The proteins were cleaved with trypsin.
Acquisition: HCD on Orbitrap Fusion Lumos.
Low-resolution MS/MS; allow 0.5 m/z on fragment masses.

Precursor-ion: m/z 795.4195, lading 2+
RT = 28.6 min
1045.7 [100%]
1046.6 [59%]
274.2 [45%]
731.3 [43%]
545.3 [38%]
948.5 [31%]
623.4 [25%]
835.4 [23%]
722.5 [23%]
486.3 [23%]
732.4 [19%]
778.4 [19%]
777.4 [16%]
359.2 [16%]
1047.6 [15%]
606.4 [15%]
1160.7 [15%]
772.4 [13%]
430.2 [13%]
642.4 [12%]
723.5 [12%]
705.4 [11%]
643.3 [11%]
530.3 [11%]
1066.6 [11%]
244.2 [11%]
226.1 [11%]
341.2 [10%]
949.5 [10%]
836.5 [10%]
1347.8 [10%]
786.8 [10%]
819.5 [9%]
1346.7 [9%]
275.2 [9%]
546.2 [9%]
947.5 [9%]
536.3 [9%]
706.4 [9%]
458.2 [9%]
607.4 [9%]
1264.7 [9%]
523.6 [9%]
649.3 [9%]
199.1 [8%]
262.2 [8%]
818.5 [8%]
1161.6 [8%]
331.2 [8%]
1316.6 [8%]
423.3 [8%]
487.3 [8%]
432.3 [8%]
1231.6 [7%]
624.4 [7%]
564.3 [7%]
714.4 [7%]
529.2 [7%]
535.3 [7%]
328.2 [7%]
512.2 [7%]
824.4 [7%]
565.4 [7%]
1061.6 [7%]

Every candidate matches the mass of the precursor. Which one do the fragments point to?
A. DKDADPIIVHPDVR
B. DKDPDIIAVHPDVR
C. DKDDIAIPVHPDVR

A, that is, DKDADPIIVHPDVR.

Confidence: 99%
Peak identities: b2-H2O (226.1), b2 (244.2), y2 (274.2), a3 (331.2), b3-H2O (341.2), b3 (359.2), b4 (430.2), y4 (486.3), y4 M+1 (487.3), b5 (545.3), b5 M+1 (546.2), y5-NH3 (606.4), y5 (623.4), b6 (642.4), y6-NH3 (705.4), y6 (722.5), y6 M+1 (723.5), y7-NH3 (818.5), y7 (835.4), y7 M+1 (836.5), y8 (948.5), y9 (1045.7), y9 M+1 (1046.6), y10 (1160.7), y10 M+1 (1161.6), y11 (1231.6), b12 (1316.6), y12 (1346.7)